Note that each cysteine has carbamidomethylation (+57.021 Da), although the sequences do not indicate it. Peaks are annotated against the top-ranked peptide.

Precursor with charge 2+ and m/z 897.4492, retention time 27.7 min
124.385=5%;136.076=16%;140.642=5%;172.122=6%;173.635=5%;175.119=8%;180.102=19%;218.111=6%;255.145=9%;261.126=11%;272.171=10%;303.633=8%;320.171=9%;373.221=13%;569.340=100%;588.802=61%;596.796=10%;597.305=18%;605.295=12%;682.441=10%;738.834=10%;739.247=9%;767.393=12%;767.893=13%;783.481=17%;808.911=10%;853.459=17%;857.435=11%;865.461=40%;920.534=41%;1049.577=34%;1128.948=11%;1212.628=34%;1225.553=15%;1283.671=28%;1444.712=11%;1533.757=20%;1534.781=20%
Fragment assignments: 175.119: y1 +R | 272.171: y2 +P | 373.221: y3 +T | 569.340: y5 +PV | 783.481: y7 +TI | 920.534: y8 +H | 1049.577: y9 +E | 1212.628: y10 +Y | 1283.671: y11 +A | 1533.757: y13 +SY | 767.393: y13++ | 261.126: b2 +IM(+15.99) | 1225.553: b10 | 255.145: y2-NH3 | 136.076: imm(Y) | 767.893: y13++ isotope
Best candidate: IM(+15.99)SYAYEHTIPVTPR (confidence 0.99)
Molecular formula: C81H124N20O24S
Monoisotopic mass: 1792.8818 Da
Matched intensity: 55%
Protein match: Glycolate oxidase, subunit GlcD (ANACAC_01353, B0MCR1)
Location: 61-75
Residues the ladder does not order: I1-M2, S3-Y4, T9-I10, P11-V12

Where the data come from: The study's record names Anaerostipes caccae and Pseudoramibacter alactolyticus. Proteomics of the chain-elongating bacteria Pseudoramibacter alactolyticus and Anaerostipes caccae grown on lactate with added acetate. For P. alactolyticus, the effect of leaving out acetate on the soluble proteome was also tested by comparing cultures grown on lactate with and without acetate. Sample details: material: cells; time: mid-exponential phase. Proteolytic enzyme: trypsin. Run on Q Exactive, fragmented with HCD.